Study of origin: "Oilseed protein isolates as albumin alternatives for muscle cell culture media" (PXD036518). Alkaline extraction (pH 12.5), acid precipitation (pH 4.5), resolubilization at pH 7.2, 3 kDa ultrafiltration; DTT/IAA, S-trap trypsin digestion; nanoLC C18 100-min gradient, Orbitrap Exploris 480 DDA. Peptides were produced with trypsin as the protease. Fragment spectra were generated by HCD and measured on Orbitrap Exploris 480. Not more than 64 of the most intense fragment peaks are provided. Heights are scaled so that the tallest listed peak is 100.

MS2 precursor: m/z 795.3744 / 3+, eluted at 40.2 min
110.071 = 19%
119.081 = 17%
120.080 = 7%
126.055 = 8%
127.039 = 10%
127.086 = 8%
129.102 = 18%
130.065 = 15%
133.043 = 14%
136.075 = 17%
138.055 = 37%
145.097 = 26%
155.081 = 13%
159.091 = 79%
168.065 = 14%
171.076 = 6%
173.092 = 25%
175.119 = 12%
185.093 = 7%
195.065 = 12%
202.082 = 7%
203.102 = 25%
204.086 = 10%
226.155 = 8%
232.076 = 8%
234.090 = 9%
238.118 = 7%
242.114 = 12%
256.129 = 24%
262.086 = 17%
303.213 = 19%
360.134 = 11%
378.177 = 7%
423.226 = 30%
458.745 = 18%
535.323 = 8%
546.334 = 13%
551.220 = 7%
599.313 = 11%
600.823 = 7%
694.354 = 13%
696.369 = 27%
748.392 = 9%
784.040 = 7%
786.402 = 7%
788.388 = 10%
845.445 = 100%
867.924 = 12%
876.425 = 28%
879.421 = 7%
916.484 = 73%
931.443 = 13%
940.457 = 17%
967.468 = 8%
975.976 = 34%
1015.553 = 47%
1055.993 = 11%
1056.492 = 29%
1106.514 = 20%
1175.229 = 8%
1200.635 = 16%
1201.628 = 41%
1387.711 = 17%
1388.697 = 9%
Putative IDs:
1) ATTC(+57.02)AQSNYWWVAPSDKDRK (very high)
Elemental formula: C104H154N30O33S
Monoisotopic mass: 2383.1015 Da
Precursor mass error: -0.1 ppm
Intensity explained: 69%
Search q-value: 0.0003
Protein match: (rape) hypothetical protein (BnaC09g14950D, A0A078GZH0)
Position in protein: 104-123
Observed mass: 2383.101 Da
Residues the ladder does not order: A1-T2, S7-Y9, S15-D16, K17-D18, R19-K20
Labelled peaks: y1-H2O 129.102 | imm. C(cam) 133.043 | imm. Y 136.075 | a2 145.097 | b2-H2O 155.081 | imm. W 159.091 | b2 173.092 | int PS 185.093 | int SN 202.082 | int TT 203.102 | int C(+57.02)A 232.076 | int TC(+57.02)-CO 234.090 | b3-H2O 256.129 | int TC(+57.02) 262.086 | y2 303.213 | int C(+57.02)AQ 360.134 | y7++ 423.226 | y8++ 458.745 | y4 546.334 | int SNYW 551.220 | y11++ 694.354 | y6 748.392 | y7 845.445 | y14++ 876.425 | y8 916.484 | y15-H2O++ 931.443 | y15++ 940.457 | y16-NH3++ 967.468 | y16++ 975.976 | y9 1015.553 | y17++ 1055.993 | y18++ 1106.514 | y10 1201.628 | y11 1387.711